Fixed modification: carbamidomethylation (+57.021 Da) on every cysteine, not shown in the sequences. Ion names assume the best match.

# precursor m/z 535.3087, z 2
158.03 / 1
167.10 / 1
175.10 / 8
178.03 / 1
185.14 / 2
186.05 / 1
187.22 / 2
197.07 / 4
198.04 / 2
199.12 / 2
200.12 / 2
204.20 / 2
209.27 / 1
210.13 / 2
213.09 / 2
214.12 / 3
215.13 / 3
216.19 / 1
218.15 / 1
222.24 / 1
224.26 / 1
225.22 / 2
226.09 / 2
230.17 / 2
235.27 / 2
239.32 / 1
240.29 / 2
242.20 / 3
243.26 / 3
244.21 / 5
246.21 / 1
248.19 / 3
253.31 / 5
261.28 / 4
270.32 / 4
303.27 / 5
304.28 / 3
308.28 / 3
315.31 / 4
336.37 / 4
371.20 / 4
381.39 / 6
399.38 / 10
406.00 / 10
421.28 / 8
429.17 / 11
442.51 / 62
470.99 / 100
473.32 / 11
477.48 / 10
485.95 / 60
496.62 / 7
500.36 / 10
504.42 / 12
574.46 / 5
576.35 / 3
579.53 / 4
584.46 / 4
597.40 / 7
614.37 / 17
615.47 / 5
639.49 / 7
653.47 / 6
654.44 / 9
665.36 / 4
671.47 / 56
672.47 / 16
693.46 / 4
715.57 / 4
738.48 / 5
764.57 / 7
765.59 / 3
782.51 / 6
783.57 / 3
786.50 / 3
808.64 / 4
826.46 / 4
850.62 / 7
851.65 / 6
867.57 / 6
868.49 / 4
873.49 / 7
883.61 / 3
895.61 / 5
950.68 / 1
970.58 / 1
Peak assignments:
175.10 y1
225.22 b2-H2O
243.26 b2
270.32 y2-H2O
381.39 b3-H2O
399.38 b3
470.99 y8^2
473.32 y4
574.46 y5
597.40 b5
653.47 y6-H2O
654.44 b6
671.47 y6
672.47 y6 M+1
764.57 b7-H2O
782.51 b7
783.57 b7 M+1
867.57 a8
895.61 b8
What it could be:
#1 Q[Deamidated]LRPTGQLR [0.98]
Mass error: -1.1 ppm
Explained intensity: 42%
Cleavages seen: 8 of 8
Species: Homo sapiens
Stretches of unproven order: none

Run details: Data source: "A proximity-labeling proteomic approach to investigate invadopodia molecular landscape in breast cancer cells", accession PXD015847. Taxon: Homo sapiens. Recorded for this sample: strain: MDA-MB-231; material: cells; extract: avidin pulldown of biotinylated proteins. The protein sample was treated with trypsin for digestion. For these measurements the instrument was LTQ Orbitrap Velos. MS2 resolution: low (0.5 m/z tolerance).